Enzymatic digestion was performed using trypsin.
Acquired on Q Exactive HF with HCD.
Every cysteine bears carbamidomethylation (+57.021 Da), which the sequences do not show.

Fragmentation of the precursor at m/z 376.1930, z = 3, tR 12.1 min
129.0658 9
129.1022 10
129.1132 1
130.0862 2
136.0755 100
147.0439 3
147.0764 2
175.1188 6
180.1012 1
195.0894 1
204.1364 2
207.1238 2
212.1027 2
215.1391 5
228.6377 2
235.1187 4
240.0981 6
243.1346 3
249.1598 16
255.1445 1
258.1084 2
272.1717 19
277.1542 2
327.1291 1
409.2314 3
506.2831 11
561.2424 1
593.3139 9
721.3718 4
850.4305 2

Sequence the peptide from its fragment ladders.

Precursor record: m/z 376.1930 | charge 3+ | neutral mass 1125.557 Da.

y ions: C-terminus first, starting mass water plus a proton (19.018):
y1 175.1188: +156.1010 = R
y2 272.1717: +97.0529 = P
y3 409.2314: +137.0597 = H
y4 506.2831: +97.0517 = P
y5 593.3139: +87.0308 = S
y6 721.3718: +128.0579 = Q
Remainder from the last y ion to MH+: 405.19 = a gap of unknown composition

Putting the steps together: (405.19 Da)QSPHPR. This is not a full sequence.

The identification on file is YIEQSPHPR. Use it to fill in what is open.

YIE accounts for the 405.19 gap (calc. 405.190).
Total: 1125.557 Da calculated, 1125.557 Da from the precursor.

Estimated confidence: secure, 99%
Peaks accounted for:
- immonium R, 129.1132
- immonium Y, 136.0755
- y1, 175.1188
- internal PH-CO, 207.1238
- internal IE-CO, 215.1391
- internal PH, 235.1187
- internal EQ-H2O, 240.0981
- internal IE, 243.1346
- a2, 249.1598
- y2-NH3, 255.1445
- internal EQ, 258.1084
- y2, 272.1717
- b2, 277.1542
- y3, 409.2314
- y4, 506.2831
- y5, 593.3139
- y6, 721.3718